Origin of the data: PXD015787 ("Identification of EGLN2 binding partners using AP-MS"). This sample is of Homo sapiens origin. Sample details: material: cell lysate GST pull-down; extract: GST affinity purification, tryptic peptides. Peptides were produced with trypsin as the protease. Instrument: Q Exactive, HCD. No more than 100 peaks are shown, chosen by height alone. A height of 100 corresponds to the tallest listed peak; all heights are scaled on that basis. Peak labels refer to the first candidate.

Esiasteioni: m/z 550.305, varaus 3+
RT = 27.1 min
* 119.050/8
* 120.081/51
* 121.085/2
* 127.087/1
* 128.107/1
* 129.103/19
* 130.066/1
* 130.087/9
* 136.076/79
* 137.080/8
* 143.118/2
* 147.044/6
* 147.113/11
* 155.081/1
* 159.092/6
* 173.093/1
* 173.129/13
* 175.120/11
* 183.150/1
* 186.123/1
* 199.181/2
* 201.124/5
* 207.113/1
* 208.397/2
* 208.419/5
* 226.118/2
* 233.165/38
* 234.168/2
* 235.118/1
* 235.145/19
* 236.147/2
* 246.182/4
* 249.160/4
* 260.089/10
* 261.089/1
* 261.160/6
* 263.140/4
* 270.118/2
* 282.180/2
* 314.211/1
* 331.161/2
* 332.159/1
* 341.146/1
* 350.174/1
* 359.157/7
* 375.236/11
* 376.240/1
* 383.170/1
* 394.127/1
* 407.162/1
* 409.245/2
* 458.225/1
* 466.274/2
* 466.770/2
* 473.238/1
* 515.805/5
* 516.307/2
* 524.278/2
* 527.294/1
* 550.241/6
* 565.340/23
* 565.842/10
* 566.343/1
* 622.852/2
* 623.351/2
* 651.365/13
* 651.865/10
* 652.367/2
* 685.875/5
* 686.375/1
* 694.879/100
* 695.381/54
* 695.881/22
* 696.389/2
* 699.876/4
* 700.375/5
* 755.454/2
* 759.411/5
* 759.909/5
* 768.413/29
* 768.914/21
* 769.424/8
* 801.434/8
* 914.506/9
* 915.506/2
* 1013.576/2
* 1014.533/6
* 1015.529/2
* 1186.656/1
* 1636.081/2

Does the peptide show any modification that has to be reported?
No.

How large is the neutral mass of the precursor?
Taking the proton mass 1.00728 off the m/z and then multiplying by 3 gives 1647.893 Da.

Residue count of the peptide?
Number of residues: 15.

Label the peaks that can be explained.
175.120 y1 +R | 375.236 y3 +VT | 466.274 y8(2+) | 515.805 y9(2+) +V | 565.340 y10(2+) +V | 622.852 y11(2+) +D | 651.365 y12(2+) +G | 694.879 y13(2+) +S | 768.413 y14(2+) +F | 261.160 b2 +LF | 473.238 y4-NH3 | 1013.576 y9-NH3 | 685.875 y13-H2O(2+) | 759.411 y14-H2O(2+) | 700.375 b7-H2O | 914.506 b9-H2O | 233.165 a2 | 155.081 internal TA-H2O | 173.093 internal TA | 173.129 internal VT-CO | 201.124 internal VT | 260.089 internal SGD | 314.211 internal VLT | 359.157 internal SGDV | 120.081 imm(F) | 121.085 imm(F) iso1 | 234.168 a2 iso1 | 261.089 internal SGD iso1 | 376.240 y3 iso1 | 516.307 y9(2+) iso1 | 565.842 y10(2+) iso1 | 566.343 y10(2+) iso2 | 623.351 y11(2+) iso1 | 651.865 y12(2+) iso1 | 652.367 y12(2+) iso2 | 686.375 y13-H2O(2+) iso1 | 695.381 y13(2+) iso1 | 695.881 y13(2+) iso2 | 759.909 y14-H2O(2+) iso1 | 768.914 y14(2+) iso1 | 915.506 b9-H2O iso1

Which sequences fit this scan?
LFSGDVVLTARDVTR
Reliability: 99%

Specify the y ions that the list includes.
y1, y3, y8, y9, y10, y11, y12, y13 and y14.

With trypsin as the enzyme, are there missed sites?
1 found, after R11.

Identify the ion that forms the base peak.
Ion: y13(2+). m/z: 694.879. Corresponds to the last 13 residues (SGDVVLTARDVTR), charge 2+.

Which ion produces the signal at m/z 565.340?
What appears at m/z 565.340 is y10(2+), namely the last 10 residues (VVLTARDVTR), charge 2+.